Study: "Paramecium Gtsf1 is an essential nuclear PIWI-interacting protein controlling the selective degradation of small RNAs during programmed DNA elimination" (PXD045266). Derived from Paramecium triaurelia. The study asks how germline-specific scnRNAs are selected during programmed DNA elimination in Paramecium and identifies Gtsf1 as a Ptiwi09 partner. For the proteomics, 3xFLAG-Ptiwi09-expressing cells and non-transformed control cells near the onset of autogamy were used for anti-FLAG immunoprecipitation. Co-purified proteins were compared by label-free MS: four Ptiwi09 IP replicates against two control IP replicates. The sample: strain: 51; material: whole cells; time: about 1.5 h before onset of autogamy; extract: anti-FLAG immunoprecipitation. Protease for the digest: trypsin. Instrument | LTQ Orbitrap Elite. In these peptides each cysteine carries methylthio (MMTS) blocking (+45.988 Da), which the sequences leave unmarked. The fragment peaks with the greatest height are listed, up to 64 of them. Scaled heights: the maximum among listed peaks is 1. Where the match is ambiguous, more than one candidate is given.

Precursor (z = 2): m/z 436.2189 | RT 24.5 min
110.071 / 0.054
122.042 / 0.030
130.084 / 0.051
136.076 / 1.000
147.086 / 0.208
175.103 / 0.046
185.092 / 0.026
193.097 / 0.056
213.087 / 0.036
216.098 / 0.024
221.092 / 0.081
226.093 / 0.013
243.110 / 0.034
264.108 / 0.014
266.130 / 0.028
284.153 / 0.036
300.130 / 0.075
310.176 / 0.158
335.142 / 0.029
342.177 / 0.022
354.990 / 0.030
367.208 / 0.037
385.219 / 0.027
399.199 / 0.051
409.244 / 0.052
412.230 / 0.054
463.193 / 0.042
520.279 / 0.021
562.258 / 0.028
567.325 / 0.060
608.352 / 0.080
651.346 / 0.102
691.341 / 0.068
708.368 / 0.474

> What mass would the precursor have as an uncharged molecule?
M = (m/z − 1.00728) × 2 = 870.423 Da.

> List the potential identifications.
YGNQVYK
Posterior probability: 85%
Also possible: something else (prob. 15%)

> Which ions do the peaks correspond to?
ion	m/z
y(2)	310.176
y(3)	409.244
y(5)	651.346
y(6)	708.368
b(2)	221.092
b(4)	463.193
b(5)	562.258
y(1)-NH3	130.084
y(4)-NH3	520.279
y(6)-NH3	691.341
a(2)	193.097
NQ internal	243.110
GNQ internal	300.130
NQV internal	342.177
GNQV internal	399.199
immonium Y	136.076